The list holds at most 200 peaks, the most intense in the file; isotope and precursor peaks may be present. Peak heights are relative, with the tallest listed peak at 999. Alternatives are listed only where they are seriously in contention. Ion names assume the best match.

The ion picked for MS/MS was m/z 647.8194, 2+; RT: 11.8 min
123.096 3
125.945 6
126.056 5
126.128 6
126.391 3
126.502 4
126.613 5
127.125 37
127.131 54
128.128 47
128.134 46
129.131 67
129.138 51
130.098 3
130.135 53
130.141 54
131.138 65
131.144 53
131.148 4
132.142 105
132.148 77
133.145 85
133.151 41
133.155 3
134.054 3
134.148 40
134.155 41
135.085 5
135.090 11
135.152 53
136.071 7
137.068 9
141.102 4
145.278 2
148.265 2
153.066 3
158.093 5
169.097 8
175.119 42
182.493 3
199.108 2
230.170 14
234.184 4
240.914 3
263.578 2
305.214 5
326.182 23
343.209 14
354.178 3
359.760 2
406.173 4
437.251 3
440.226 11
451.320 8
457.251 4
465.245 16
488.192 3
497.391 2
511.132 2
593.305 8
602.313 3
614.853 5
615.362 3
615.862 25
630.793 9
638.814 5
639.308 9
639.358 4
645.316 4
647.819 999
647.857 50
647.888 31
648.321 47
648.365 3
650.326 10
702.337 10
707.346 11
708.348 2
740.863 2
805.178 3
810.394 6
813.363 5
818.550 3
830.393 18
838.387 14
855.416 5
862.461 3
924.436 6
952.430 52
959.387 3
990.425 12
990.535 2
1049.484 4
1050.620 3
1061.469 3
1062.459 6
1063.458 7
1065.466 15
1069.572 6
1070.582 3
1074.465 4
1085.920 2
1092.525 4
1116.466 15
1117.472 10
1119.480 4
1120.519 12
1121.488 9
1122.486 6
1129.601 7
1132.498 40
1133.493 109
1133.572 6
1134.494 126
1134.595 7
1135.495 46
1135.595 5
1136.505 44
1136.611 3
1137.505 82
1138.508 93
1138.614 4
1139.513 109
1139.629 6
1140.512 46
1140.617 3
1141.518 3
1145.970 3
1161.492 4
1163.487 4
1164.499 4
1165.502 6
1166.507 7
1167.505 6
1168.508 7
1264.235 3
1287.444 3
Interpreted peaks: 126.128 tag reporter; 127.125 tag reporter; 127.131 tag reporter; 128.128 tag reporter; 128.134 tag reporter; 129.131 tag reporter; 129.138 tag reporter; 130.135 tag reporter; 130.141 tag reporter; 131.138 tag reporter; 131.144 tag reporter; 131.148 tag reporter; 132.142 tag reporter; 132.148 tag reporter; 133.145 tag reporter; 133.151 tag reporter; 133.155 tag reporter; 134.148 tag reporter; 134.155 tag reporter; 135.152 tag reporter; 158.093 y1-NH3; 175.119 y1; 305.214 tag ion; 326.182 y3-NH3; 343.209 y3; 437.251 a1; 440.226 y4-NH3; 457.251 y4; 465.245 b1; 593.305 b2; 638.814 parent-H2O++; 639.308 parent-NH3++; 645.316 y6; 647.819 parent++; 648.321 parent++ 13C; 650.326 b3; 702.337 y7; 707.346 b4; 708.348 b4 13C; 810.394 a5; 813.363 y8-NH3; 830.393 y8; 838.387 b5; 924.436 a6; 952.430 b6; 1049.484 b7; 1092.525 a8; 1120.519 b8
Possible peptides:
1) [+304.2071]-C[+57.0215]QGGMNPAR	0.99
PTMs: a TMTpro tag on the N-terminus and carbamidomethylation on C1 | Formula: C45[13C]7H88N16[15N]2O16S2 | Precursor neutral mass: 1293.624 Da | Stretches of unproven order: none

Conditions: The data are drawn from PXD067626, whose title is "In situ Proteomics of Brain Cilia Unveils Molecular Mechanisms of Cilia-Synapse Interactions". Organism of origin: Mus musculus. Sample details: extract: streptavidin-enriched biotinylated proteins; fraction: fraction 5. Proteins were proteolysed with trypsin. Dissociation method: HCD.